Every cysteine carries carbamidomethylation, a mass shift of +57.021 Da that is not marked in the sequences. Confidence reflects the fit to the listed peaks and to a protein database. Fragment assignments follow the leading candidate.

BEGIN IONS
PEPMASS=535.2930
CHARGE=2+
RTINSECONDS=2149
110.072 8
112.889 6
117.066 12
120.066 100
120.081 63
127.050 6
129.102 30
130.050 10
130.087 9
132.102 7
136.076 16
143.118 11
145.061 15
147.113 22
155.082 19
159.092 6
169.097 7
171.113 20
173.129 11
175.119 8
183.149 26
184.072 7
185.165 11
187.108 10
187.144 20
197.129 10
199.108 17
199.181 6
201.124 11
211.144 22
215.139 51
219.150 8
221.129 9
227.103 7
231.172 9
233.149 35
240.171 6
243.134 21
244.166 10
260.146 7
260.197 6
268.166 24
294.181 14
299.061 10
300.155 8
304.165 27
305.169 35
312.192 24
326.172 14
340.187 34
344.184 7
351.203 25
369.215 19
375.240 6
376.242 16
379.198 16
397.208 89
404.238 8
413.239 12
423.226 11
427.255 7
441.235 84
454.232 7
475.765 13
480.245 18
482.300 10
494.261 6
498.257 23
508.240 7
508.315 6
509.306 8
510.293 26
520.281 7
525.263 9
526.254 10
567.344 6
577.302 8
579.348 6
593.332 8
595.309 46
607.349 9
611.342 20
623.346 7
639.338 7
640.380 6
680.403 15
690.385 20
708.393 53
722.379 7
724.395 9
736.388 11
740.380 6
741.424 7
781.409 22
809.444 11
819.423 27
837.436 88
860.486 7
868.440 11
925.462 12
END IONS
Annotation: 120.066 y1, 171.113 a2, 199.108 b2, 215.139 y2-H2O, 233.149 y2, 268.166 PGL internal, 294.181 b3-H2O, 300.155 GLE internal, 312.192 b3, 340.187 PLE internal, 344.184 y3-H2O, 397.208 LEPG internal, 413.239 a4, 423.226 b4-H2O, 441.235 b4, 494.261 PLEPG internal, 510.293 PGLEL internal, 520.281 b5-H2O, 577.302 b6-H2O, 595.309 b6, 607.349 PLEPGL internal, 611.342 y6-H2O, 690.385 b7-H2O, 708.393 b7, 740.380 y7-H2O, 809.444 a8, 819.423 b8-H2O, 837.436 b8
Plausible peptides:
#1 TPLEPGLELT 99%
PTMs: none | Molecular formula: C48H80N10O17 | Calculated monoisotopic mass: 1068.5703 Da | Organism: Saccharomyces cerevisiae | Precursor neutral mass: 1068.571 Da | Termini: one end was not made by the enzyme | Order not fixed by the main ion series: T1-P2, P5-G6

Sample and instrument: organism=Saccharomyces cerevisiae. Sample details: material: affinity-purified protein complexes from cell lysate; medium: YPD rich medium; time: grown to OD600 1.0; extract: anti-FLAG or IgG bead affinity purification, on-bead trypsin digest. Digested with trypsin. Measured on Q Exactive HF (HCD).